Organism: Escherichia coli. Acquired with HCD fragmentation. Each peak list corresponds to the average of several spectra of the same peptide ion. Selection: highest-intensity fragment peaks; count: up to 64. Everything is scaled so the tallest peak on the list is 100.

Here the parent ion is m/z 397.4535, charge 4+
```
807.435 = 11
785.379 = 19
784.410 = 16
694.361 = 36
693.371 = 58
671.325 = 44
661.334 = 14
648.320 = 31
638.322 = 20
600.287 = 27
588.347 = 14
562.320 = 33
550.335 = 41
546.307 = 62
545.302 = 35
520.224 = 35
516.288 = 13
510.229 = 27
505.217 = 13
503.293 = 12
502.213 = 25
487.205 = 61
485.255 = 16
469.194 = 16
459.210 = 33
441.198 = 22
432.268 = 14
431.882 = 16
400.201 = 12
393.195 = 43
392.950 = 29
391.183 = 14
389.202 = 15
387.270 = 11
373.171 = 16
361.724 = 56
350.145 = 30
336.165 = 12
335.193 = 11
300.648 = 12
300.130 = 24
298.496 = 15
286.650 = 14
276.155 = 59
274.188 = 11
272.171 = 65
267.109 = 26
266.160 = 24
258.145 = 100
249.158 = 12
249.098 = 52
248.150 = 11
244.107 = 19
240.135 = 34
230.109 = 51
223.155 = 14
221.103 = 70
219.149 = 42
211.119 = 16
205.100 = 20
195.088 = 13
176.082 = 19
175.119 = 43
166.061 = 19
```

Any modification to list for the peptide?
None.

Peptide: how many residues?
A total of 13 residues.

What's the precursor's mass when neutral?
Subtract 1.00728 from the m/z and multiply the result by 4: 1585.785 Da.

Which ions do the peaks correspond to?
276.155 y(2)
391.183 y(3)
520.224 y(4)
648.320 y(5)
785.379 y(6)
393.195 y(6)(2+)
485.255 y(8)(2+)
267.109 b(2)
505.217 b(4)
258.145 y(2)-18
373.171 y(3)-18
502.213 y(4)-18
249.098 b(2)-18
350.145 b(3)-18
487.205 b(4)-18
244.107 b(4)-18(2+)
600.287 b(5)-18
300.648 b(5)-18(2+)
671.325 b(6)-18
336.165 b(6)-18(2+)
784.410 b(7)-18
392.950 parent-18(4+)
510.229 HKED internal

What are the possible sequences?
{"EHTHLALHKEDEK": "high"}

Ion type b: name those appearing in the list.
b2 and b4.

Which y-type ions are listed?
y2, y3, y4, y5, y6 and y8.

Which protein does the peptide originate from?
Respiratory nitrate reductase 2 alpha chain (narZ, P19319), residues 981 to 993.

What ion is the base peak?
m/z 258.145 represents y(2)-18, namely the last 2 residues (EK), charge 1+ after loss of water.